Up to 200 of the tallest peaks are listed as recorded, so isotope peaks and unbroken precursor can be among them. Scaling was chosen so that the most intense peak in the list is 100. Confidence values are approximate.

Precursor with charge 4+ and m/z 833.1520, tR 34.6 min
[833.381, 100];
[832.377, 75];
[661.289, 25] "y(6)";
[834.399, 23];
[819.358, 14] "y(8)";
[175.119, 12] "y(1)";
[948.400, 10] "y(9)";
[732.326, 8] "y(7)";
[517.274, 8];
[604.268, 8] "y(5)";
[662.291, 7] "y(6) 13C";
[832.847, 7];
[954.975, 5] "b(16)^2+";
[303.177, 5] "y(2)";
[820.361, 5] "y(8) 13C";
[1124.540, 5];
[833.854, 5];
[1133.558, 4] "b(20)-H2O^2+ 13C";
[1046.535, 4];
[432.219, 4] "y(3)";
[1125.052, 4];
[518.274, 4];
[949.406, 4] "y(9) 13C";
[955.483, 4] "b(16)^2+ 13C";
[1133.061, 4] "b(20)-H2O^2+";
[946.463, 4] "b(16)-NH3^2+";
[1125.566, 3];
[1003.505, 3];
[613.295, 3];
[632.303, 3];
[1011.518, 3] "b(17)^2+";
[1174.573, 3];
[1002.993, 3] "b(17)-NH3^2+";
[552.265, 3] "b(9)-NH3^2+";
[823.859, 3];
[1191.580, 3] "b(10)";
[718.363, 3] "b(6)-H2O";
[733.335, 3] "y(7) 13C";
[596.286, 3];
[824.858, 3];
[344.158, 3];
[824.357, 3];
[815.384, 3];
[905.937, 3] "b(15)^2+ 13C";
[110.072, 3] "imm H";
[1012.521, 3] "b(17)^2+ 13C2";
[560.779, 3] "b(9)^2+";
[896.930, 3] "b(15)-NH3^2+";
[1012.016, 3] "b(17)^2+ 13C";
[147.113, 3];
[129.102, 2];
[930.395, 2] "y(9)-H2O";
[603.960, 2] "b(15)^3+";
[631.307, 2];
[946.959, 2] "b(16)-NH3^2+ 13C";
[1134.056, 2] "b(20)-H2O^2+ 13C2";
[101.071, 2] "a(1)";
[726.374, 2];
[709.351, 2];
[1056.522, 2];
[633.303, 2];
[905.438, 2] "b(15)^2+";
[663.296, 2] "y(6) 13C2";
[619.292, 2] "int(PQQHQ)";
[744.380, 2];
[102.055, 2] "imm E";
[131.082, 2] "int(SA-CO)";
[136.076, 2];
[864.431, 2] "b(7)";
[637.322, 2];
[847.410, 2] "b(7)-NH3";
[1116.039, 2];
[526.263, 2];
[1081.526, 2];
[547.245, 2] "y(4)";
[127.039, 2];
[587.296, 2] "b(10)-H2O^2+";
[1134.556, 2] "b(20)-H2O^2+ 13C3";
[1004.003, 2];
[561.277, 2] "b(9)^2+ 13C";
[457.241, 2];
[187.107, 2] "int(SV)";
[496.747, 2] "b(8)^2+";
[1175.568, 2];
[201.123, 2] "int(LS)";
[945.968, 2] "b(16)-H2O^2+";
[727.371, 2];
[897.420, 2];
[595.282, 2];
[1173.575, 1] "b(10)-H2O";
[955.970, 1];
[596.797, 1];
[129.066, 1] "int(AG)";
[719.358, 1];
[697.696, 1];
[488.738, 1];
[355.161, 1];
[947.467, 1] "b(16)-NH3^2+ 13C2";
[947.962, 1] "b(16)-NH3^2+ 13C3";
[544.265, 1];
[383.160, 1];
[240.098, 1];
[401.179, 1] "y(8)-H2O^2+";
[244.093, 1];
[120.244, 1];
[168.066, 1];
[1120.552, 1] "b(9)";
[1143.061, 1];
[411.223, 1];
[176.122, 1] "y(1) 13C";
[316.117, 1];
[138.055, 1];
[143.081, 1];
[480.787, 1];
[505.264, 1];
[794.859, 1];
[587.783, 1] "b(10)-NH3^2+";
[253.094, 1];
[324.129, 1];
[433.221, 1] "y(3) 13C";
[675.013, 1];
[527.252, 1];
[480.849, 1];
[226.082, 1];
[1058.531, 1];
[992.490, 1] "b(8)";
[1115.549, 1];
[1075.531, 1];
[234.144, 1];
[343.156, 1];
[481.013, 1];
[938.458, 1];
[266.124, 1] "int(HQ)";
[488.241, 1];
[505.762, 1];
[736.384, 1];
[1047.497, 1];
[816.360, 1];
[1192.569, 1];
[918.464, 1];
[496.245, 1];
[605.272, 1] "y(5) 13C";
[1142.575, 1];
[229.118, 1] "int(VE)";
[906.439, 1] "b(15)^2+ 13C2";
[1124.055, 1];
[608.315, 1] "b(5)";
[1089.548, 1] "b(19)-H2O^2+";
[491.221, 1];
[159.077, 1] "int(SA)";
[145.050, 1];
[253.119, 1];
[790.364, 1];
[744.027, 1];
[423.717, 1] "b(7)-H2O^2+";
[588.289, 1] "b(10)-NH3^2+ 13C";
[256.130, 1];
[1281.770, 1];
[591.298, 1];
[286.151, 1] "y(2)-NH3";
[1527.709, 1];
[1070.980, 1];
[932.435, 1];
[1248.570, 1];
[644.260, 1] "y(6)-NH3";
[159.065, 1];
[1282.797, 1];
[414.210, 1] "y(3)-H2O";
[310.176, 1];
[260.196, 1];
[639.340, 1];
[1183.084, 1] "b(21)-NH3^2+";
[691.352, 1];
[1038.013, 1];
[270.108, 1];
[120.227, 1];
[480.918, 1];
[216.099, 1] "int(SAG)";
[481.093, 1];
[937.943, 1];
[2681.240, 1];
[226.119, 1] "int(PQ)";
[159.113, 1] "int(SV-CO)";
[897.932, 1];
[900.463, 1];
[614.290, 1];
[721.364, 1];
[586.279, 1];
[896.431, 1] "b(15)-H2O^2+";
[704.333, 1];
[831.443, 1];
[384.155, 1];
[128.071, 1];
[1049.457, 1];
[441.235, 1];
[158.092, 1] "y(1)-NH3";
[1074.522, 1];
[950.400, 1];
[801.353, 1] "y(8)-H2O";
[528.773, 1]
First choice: QTLHQQQQQAPQQHQVLSSSVESAGGDEQR
Probability correct: 99%
Modifications: none | Formula: C135H217N47O52 | Calculated monoisotopic mass: 3328.5781 Da | Mass error: +0.2 ppm | Matched intensity: 36% | Cleavages seen: 17 of 29 | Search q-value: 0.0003

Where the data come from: The analysed material came from Drosophila melanogaster. Cleaved with trypsin. The mass spectrometer used was Q Exactive, with HCD as the fragmentation method.